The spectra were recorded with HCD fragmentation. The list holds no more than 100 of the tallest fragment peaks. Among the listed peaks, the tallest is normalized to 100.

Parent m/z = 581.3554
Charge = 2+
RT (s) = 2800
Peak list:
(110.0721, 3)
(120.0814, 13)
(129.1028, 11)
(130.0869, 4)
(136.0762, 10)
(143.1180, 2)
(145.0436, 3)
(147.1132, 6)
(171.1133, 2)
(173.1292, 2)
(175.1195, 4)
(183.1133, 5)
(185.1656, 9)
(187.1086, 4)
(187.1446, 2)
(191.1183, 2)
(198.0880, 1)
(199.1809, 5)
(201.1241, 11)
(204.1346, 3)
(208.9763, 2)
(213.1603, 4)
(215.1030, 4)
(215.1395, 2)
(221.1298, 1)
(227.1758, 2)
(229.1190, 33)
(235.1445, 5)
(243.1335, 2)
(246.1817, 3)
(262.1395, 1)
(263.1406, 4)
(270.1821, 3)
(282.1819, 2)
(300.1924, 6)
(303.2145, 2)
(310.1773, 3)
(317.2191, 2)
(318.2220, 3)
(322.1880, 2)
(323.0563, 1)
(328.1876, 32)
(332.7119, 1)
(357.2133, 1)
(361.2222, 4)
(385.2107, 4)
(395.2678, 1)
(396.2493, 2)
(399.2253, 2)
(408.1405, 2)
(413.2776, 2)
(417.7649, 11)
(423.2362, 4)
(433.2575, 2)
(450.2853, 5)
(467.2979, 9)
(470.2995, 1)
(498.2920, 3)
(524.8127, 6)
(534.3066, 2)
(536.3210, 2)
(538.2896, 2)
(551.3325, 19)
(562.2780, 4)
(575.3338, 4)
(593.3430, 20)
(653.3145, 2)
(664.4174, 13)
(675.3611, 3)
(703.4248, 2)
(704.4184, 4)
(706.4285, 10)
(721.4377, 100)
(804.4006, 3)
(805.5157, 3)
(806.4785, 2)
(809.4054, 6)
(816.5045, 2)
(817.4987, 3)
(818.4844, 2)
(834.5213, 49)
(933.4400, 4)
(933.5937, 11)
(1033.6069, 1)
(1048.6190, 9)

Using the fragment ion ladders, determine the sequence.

Precursor neutral mass is 1160.696 Da (m/z 581.3554, charge state 2+).

The y-ion series, read from the C-terminus, with a start of 19.018 (water plus a proton):
y1 147.1132: +128.0954 = K
y2 303.2145: +156.1013 = R
y3 450.2853: +147.0708 = F
y4 551.3325: +101.0472 = T
y5 664.4174: +113.0849 = L/I
y6 721.4377: +57.0203 = G
y7 834.5213: +113.0836 = L/I
y8 933.5937: +99.0724 = V
y9 1048.6190: +115.0253 = D
MH+ - last y ion: 113.08 = L/I

From the N-terminus, the b series, with one proton (1.007) as its origin:
b2 229.1190: +228.1117 = a gap (could be D + L/I, or E + V, or M + P, in either order)
b3 328.1876: +99.0686 = V
b5 498.2920: +170.1044 = a gap (could be A + V, or G + L/I, in either order)

The spectrum matches LDVLGLTFRK, whose calculated mass is 1160.692 Da. Caveat: nothing in these steps tells L from I.

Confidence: 99%
Fragment matches:
120.08	imm. F
129.10	y1-H2O
130.09	y1-NH3
143.12	int LG-CO
147.11	y1
171.11	int LG
185.17	int VL-CO
187.11	int DV-CO
187.14	int LT-CO
201.12	a2
213.16	int VL
215.10	int DV
215.14	int LT
229.12	b2
270.18	int VLG
300.19	a3
303.21	y2
310.18	b3-H2O
328.19	b3
332.71	y5^2
361.22	y6^2
385.21	int DVLG
417.76	y7^2
433.26	y3-NH3
450.29	y3
467.30	y8^2
470.30	a5
498.29	b5
524.81	y9^2
534.31	y4-NH3
551.33	y4
664.42	y5
703.42	y6-H2O
721.44	y6
816.50	y7-H2O
817.50	y7-NH3
834.52	y7
933.59	y8
1048.62	y9